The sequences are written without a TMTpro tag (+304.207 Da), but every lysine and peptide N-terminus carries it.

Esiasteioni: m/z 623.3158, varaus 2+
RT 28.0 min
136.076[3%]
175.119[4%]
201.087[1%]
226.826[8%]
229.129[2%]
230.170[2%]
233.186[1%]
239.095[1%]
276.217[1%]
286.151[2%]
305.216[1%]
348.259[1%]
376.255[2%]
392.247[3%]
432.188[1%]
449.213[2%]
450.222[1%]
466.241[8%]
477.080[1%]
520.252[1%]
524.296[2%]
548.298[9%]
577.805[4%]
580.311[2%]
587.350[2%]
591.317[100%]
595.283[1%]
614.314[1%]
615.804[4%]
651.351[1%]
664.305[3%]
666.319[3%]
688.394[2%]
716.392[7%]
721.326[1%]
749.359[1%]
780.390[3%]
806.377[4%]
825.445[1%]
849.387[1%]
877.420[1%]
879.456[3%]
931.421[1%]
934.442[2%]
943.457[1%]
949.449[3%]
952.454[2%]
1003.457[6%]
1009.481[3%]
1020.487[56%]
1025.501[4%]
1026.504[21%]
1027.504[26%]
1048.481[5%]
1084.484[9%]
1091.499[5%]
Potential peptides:
* AGM(ox)AEYQR	90%
Molecular formula: C46[13C]7H85N13[15N]2O17S
Theoretical neutral mass: 1244.6144 Da
Precursor mass error: +2.1 ppm
Bond coverage: 6 of 7
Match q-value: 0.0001
Stretches of unproven order: G2-M3
Ions assigned: {"immonium Y": 136.076, "y1": 175.119, "y2-NH3": 286.151, "intact tag": 305.216, "a1": 348.259, "b1": 376.255, "y3-NH3": 449.213, "y3": 466.241, "b3": 580.311, "b4-CH4SO": 587.350, "p-CH4SO²⁺": 591.317, "y4": 595.283, "p-H2O²⁺": 614.314, "b4": 651.351, "y5": 666.319, "b5-CH4SO": 716.392, "y6-CH4SO": 749.359, "b5": 780.390, "y7-CH4SO": 806.377, "b6-CH4SO": 879.456, "b6": 943.457}

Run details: Proteolysis: trypsin. Acquired on Orbitrap Fusion Lumos.